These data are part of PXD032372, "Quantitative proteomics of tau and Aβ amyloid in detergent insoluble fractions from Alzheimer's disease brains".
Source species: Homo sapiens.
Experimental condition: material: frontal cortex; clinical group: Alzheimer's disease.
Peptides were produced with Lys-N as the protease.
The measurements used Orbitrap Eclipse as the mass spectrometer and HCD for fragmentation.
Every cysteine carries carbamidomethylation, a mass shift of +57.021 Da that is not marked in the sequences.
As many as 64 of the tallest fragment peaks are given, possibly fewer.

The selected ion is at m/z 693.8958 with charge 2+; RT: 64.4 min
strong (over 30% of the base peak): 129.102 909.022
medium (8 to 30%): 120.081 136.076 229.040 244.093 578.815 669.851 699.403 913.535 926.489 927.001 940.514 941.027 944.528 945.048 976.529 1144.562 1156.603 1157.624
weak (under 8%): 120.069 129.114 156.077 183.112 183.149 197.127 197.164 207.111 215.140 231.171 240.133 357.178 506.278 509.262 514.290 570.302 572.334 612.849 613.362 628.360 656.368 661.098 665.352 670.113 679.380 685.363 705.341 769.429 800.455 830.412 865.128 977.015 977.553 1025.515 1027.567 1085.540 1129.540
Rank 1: KEKLEATINELV [99%]
Modified residues: none; Molecular formula: C61H107N15O21; Calculated monoisotopic mass: 1385.7766 Da; Intensity explained: 18%; Bond coverage: 6 of 11; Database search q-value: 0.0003; Protein's organism: Homo sapiens; Neutral mass: 1385.777 Da
Fragment assignments: 231.171 (y2), 240.133 (b2-H2O), 514.290 (b9^2), 570.302 (y5-NH3), 578.815 (b10^2), 628.360 (b5), 699.403 (b6), 800.455 (b7), 913.535 (b8), 1027.567 (b9), 1156.603 (b10)